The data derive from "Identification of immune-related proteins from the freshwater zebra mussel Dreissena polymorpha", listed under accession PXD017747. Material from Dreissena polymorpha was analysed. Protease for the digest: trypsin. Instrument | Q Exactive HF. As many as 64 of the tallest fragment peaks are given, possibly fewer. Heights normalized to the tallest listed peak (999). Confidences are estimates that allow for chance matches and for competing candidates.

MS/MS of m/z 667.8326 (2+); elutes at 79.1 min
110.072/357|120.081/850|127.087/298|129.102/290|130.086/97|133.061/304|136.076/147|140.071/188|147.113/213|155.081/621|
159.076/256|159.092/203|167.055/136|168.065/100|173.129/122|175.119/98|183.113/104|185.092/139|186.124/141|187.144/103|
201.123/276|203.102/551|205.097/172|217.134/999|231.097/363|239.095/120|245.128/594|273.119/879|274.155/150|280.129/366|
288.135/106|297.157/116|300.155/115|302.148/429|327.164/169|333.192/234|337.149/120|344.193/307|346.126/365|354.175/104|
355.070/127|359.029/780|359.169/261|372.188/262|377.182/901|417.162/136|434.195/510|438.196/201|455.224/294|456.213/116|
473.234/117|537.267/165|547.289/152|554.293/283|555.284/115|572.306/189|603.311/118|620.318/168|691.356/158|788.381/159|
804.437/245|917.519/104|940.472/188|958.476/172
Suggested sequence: TGNVTVTDLGPFGG
Certainty: very strong
Modifications: none
Elemental formula: C58H91N15O21
Monoisotopic mass: 1333.6514 Da
Mass error: -0.6 ppm
Matched intensity: 42%
Bonds covered: 9 of 13
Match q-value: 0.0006
Measured neutral mass: 1333.651 Da
Termini: one end was not made by the enzyme
Order taken from the database: T1-G2, T7-D8, L9-G10
Fragment matches: 377.18 [y4], 273.12 [b3], 120.08 [imm(F)], 245.13 [a3], 302.15 [int GPF], 280.13 [y3], 344.19 [a4], 133.06 [y2], 455.22 [b5-H2O], 554.29 [b6-H2O], 372.19 [b4], 359.17 [y4-H2O], 159.08 [b2], 572.31 [b6], 940.47 [b10-H2O], 958.48 [b10], 788.38 [b8], 547.29 [y6], 473.23 [b5], 456.21 [b5-NH3], 354.18 [b4-H2O]